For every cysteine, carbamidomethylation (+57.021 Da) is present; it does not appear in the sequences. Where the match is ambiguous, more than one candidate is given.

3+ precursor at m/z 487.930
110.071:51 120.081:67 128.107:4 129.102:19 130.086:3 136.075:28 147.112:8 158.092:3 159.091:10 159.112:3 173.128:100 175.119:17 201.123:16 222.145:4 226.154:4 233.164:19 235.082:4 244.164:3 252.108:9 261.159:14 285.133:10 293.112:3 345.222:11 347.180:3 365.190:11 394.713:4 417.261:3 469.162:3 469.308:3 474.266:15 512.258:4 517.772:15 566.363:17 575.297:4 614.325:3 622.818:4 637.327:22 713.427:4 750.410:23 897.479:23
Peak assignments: y1+ +R (175.12) | y3+ +VA (345.22) | y4+ +E (474.27) | y5+ +Y (637.33) | y6+ +L (750.41) | y7+ +F (897.48) | y8++ +H (517.77) | b2+ +SL (201.12) | y1-NH3+ (158.09) | y10-NH3++ (622.82) | a2+ (173.13) | internal FL-CO (233.16) | internal NH (252.11) | internal FL (261.16) | internal HF (285.13) | internal YE (293.11) | internal LNH (365.19) | internal LNHF (512.26) | H immonium (110.07) | F immonium (120.08) | Y immonium (136.08)
Matches:
1. SLLNHFLYEVAR, fairly confident, 90%
Mods: none; Chemical formula: C68H104N18O18; Theoretical neutral mass: 1460.7776 Da; Matched intensity: 81%; Bonds covered: 8 of 11; Taxon: Homo sapiens; Precursor neutral mass: 1460.768 Da; Order not shown by the fragments: S1-L2, L3-N4, V10-A11

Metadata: Source organism: Homo sapiens. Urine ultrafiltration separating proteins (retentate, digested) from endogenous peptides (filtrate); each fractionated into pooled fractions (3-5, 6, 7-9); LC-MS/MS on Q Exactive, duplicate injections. Recorded for this sample: material: urine; clinical group: healthy; extract: protein fraction (ultrafiltration retentate, digested); fraction: fraction 7-9; method: LC-MS/MS, Q Exactive. MS/MS fragmentation: HCD.